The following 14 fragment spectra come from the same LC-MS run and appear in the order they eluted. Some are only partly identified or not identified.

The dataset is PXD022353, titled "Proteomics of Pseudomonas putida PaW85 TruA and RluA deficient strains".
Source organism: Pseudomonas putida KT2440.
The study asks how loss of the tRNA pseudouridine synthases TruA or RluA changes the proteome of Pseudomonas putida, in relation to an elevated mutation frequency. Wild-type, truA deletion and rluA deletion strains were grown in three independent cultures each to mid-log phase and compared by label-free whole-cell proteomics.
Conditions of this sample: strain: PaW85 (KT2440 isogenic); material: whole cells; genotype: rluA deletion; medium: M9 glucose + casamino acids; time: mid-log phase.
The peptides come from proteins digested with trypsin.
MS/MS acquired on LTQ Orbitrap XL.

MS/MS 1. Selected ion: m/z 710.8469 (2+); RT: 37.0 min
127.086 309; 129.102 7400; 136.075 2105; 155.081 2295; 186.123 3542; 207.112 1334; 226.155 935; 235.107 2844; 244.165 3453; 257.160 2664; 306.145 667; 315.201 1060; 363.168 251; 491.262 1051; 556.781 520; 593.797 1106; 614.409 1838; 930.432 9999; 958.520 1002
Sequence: YAAGKPAC[Carbamidomethyl]ATDAPK
Reliability: 0.90
Modifications: carbamidomethylation on C8
Molecular formula: C61H97N17O20S
Intensity explained: 87%
Residues whose order the peaks leave open: Y1-A2, P6-D11, P13-K14
Interpreted peaks:
  244.165 y2
  315.201 y3
  930.432 y9
  593.797 y12 2+
  235.107 b2
  306.145 b3
  363.168 b4
  491.262 b5
  129.102 y1-H2O
  226.155 y2-H2O
  207.112 a2
  186.123 GK internal
  257.160 AGK internal
  136.075 imm(Y)

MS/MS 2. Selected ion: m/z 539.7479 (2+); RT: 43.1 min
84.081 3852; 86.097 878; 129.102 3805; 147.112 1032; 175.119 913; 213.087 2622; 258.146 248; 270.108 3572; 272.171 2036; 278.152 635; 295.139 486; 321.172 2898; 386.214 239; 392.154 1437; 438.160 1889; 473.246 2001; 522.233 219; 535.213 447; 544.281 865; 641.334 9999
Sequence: [Gln->pyro-Glu]-QGGPDPASNPR
Reliability: 0.99
Modifications: cyclisation to pyroglutamate on the N-terminus
Molecular formula: C44H67N15O17
Intensity explained: 69%
Residues whose order the peaks leave open: Q1-D5
Interpreted peaks:
  175.119 y1
  272.171 y2
  386.214 y3
  473.246 y4
  544.281 y5
  641.334 y6
  321.172 y6 2+
  438.160 b5
  535.213 b6
  213.087 PD internal
  270.108 GPD internal

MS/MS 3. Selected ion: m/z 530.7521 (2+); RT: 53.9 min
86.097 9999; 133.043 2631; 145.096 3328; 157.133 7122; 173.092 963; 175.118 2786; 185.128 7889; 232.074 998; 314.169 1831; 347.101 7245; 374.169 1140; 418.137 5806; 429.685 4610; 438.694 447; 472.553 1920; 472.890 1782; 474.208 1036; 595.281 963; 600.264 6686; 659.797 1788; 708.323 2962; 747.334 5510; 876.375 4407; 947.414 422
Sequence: LAEFGAC[Carbamidomethyl]HR
Reliability: 0.99
Modifications: carbamidomethylation on C7
Molecular formula: C45H69N15O13S
Intensity explained: 68%
Residues whose order the peaks leave open: G5-H8
Interpreted peaks:
  175.118 y1
  600.264 y5
  747.334 y6
  374.169 y6 2+
  876.375 y7
  438.694 y7 2+
  947.414 y8
  474.208 y8 2+
  185.128 b2
  314.169 b3
  429.685 y7-H2O 2+
  157.133 a2
  232.074 AC[Carbamidomethyl] internal
  86.097 imm(L/I)
  133.043 imm(C(cam))

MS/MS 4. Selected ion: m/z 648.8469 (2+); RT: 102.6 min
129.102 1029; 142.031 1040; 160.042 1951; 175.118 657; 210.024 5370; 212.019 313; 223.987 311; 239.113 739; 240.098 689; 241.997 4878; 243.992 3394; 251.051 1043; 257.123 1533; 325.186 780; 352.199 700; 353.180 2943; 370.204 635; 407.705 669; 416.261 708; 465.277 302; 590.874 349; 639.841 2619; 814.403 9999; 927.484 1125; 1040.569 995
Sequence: QQIIPEGDGIAR
Reliability: 0.85
Close rivals: QQLIPEGDGIAR (confidence 0.05)
Modifications: none
Molecular formula: C55H93N17O19
Intensity explained: 54%
Residues whose order the peaks leave open: P5-D8, G9-A11
Interpreted peaks (top candidate):
  175.118 y1
  416.261 y4
  814.403 y8
  407.705 y8 2+
  927.484 y9
  1040.569 y10
  257.123 b2
  370.204 b3
  239.113 b2-H2O
  240.098 b2-NH3
  352.199 b3-H2O
  353.180 b3-NH3
  465.277 b4-H2O
  639.841 precursor-H2O 2+

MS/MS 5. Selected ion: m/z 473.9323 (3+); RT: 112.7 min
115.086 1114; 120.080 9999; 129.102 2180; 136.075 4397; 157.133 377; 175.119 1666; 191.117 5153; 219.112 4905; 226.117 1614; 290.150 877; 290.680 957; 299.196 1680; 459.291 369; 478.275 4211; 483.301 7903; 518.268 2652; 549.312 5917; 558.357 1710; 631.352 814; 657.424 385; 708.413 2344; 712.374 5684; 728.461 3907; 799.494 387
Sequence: LRVNPQYAGFVR
Reliability: 0.99
Modifications: none
Molecular formula: C65H102N20O16
Intensity explained: 63%
Residues whose order the peaks leave open: L1-N4, G9-V11
Interpreted peaks:
  175.119 y1
  478.275 y4
  549.312 y5
  712.374 y6
  483.301 b4
  290.680 b5 2+
  708.413 b6
  226.117 PQ internal
  120.080 imm(F)
  136.075 imm(Y)
Looks chimeric with: FAAVVALQK, 2+, precursor 473.79. Ions: b2 219.112, b3 290.150, y4 459.291, y5 558.357, y6 657.424, y7 728.461, y8 799.494

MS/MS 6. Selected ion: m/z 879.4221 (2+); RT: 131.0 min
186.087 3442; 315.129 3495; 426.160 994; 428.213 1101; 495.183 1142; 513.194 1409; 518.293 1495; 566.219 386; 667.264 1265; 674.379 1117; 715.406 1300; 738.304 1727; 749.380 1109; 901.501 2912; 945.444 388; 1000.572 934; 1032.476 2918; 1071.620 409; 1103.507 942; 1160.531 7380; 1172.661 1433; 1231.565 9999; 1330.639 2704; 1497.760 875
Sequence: GQELVAGASSSYNAFTR
Reliability: 0.99
Modifications: none
Molecular formula: C75H116N22O27
Intensity explained: 64%
Residues whose order the peaks leave open: G1-Q2, S10-R17
Interpreted peaks:
  945.444 y8
  1032.476 y9
  1103.507 y10
  1160.531 y11
  1231.565 y12
  1330.639 y13
  186.087 b2
  315.129 b3
  428.213 b4

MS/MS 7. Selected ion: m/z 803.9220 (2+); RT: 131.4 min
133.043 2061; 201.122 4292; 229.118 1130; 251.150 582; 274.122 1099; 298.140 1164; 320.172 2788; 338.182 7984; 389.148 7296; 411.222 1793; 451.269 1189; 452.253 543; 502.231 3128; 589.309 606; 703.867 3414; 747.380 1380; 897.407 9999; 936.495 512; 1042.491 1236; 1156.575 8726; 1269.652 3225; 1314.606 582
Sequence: ISHLGYSFIHGTFK
Reliability: 0.99
Modifications: none
Molecular formula: C77H111N19O19
Intensity explained: 54%
Residues whose order the peaks leave open: G5-Y6, S7-I9, G11-K14
Interpreted peaks:
  452.253 y4
  589.309 y5
  936.495 y8
  1156.575 y10
  1269.652 y11
  703.867 y12 2+
  747.380 y13 2+
  201.122 b2
  338.182 b3
  451.269 b4
  320.172 b3-H2O
  251.150 HL internal

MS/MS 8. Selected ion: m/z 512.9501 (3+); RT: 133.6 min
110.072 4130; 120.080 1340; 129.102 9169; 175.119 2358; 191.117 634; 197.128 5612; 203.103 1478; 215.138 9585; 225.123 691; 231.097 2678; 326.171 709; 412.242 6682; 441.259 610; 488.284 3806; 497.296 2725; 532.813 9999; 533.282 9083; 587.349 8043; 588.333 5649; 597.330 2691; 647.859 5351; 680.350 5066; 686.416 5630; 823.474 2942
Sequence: ELTEAGLHVVALER
Reliability: 0.99
Modifications: none
Molecular formula: C67H113N19O22
Intensity explained: 70%
Residues whose order the peaks leave open: E1-L2, G6-L7, A11-E13
Interpreted peaks:
  175.119 y1
  488.284 y4
  587.349 y5
  686.416 y6
  823.474 y7
  412.242 y7 2+
  497.296 y9 2+
  532.813 y10 2+
  597.330 y11 2+
  647.859 y12 2+
  588.333 y11-H2O 2+
  225.123 b2-H2O
  326.171 b3-H2O
  215.138 a2
  203.103 TE-CO internal
  231.097 TE internal
  110.072 imm(H)

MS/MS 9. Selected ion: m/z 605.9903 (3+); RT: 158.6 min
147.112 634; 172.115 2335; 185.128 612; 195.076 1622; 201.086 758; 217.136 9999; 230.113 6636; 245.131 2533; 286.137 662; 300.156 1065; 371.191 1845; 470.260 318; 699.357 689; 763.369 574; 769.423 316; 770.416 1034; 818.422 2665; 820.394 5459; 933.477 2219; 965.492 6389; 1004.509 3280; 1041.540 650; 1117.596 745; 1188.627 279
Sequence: TQVDALAIAIGTSHGAYK
Reliability: 0.90
Modifications: none
Molecular formula: C80H130N22O26
Intensity explained: 45%
Residues whose order the peaks leave open: T1-Q2, V3-L6, T12-Y17
Interpreted peaks:
  147.112 y1
  763.369 y7
  820.394 y8
  933.477 y9
  1004.509 y10
  1117.596 y11
  1188.627 y12
  230.113 b2
  699.357 b7
  286.137 VDA internal
  300.156 DAL internal
  371.191 DALA internal

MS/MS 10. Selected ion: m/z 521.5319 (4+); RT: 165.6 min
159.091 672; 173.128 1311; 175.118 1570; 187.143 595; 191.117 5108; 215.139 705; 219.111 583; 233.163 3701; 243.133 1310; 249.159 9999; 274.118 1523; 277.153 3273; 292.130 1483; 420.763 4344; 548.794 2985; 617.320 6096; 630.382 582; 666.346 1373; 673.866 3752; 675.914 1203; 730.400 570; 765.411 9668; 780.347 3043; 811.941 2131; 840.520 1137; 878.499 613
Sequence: AFIEYLLHSPNQPLRER
Reliability: 0.90
Modifications: none
Molecular formula: C95H147N27O26
Intensity explained: 33%
Residues whose order the peaks leave open: A1-F2, I3-E4, S9-E16
Interpreted peaks:
  175.118 y1
  548.794 y9 2+
  617.320 y10 2+
  673.866 y11 2+
  730.400 y12 2+
  811.941 y13 2+
  219.111 b2
  191.117 a2

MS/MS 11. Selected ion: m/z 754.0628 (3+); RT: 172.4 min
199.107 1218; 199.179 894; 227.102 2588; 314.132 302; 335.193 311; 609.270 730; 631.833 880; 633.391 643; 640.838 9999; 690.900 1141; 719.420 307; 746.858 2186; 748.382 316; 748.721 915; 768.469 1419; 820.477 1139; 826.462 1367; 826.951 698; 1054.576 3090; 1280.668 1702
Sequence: HRAEDAAEDRILDALLPQAR
Reliability: 0.60
Close rivals: other (confidence 0.40)
Interpreted peaks:
  768.469 y7
  633.391 y11 2+
  690.900 y12 2+
  826.462 y15 2+
  609.270 b5
  746.858 b13 2+
  748.382 precursor-NH3 3+
Looks chimeric with: LLPESFTGTLITSK, 2+, precursor 753.92. Ions: y3 335.193, y8 820.477, y10 1054.576, y12 1280.668

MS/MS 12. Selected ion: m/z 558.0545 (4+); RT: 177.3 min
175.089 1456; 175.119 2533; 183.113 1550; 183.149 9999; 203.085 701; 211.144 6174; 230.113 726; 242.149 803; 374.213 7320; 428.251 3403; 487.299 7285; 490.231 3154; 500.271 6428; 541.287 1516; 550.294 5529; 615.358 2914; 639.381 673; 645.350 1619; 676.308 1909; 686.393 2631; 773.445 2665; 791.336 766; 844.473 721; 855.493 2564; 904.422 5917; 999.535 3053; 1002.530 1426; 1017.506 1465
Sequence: GILQQVVTQYPGTSAAQLAQR
Reliability: 0.90
Modifications: none
Molecular formula: C97H161N29O31
Intensity explained: 45%
Residues whose order the peaks leave open: G1-V6, V7-Y10, G12-A15, A19-Q20
Interpreted peaks:
  175.119 y1
  374.213 y3
  487.299 y4
  615.358 y5
  686.393 y6
  1002.530 y10
  550.294 y11 2+
  639.381 b6
  541.287 y11-H2O 2+
  230.113 SAA internal
  428.251 QVVT internal
  490.231 TQYP internal

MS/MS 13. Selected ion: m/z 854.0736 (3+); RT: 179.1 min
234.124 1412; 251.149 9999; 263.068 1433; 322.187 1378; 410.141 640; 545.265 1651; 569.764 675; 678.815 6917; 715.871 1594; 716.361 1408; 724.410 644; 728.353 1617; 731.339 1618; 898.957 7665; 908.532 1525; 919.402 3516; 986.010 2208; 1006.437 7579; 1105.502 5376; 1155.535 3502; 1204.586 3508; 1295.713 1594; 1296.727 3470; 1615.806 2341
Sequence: LHASSLNYHDFAVVSGMWGPSER
Reliability: 0.90
Modifications: none
Molecular formula: C114H166N32O34S
Intensity explained: 65%
Residues whose order the peaks leave open: L1-H2, S4-D10, F11-A12, G16-M17, G19-R23
Interpreted peaks:
  545.265 y5
  731.339 y6
  919.402 y8
  1006.437 y9
  1105.502 y10
  1204.586 y11
  1155.535 y21 2+
  251.149 b2
  322.187 b3
  569.764 b10 2+
  678.815 b12 2+
  728.353 b13 2+

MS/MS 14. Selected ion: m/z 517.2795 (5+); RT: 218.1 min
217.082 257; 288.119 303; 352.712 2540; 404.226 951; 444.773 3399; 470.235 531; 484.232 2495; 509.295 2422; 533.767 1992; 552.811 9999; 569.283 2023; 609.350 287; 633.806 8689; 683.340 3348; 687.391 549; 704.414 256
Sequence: TLDRDAASHVAEVLSEALPYIRR
Reliability: 0.90
Modifications: none
Molecular formula: C112H184N34O36
Intensity explained: 96%
Residues whose order the peaks leave open: T1-H9, A17-L18, P19-R23
Interpreted peaks:
  704.414 y5
  352.712 y5 2+
  444.773 y7 2+
  509.295 y8 2+
  552.811 y9 2+
  609.350 y10 2+
  484.232 b9 2+
  533.767 b10 2+
  569.283 b11 2+
  633.806 b12 2+
  683.340 b13 2+
  687.391 y5-NH3
  217.082 SE internal
  288.119 SEA internal